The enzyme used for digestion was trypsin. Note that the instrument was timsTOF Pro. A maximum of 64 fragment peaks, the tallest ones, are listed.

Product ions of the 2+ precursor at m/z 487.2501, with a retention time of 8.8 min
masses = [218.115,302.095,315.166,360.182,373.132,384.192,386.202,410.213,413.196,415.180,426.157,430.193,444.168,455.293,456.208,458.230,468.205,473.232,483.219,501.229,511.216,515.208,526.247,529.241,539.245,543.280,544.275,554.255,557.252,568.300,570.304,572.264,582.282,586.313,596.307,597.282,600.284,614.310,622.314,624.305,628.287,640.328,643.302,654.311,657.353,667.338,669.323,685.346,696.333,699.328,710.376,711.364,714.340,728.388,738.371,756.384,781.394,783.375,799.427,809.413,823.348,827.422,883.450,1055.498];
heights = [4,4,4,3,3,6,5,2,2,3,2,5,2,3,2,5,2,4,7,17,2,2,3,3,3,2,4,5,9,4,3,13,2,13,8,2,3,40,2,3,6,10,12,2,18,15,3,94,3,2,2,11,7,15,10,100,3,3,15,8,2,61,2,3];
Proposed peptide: NELEKAAAQ (prob. 0.60) / NELKEAAAQ (prob. 0.05)
The order of two neighbouring residues is in doubt.
Precursor neutral mass: 972.486 Da
Fragment matches for the first candidate:
218.115  y2
360.182  y4
468.205  b4-H2O
586.313  a5
596.307  b5-H2O
597.282  b5-NH3
614.310  b5
657.353  a6
667.338  b6-H2O
685.346  b6
728.388  a7
738.371  b7-H2O
756.384  b7
799.427  a8
809.413  b8-H2O
827.422  b8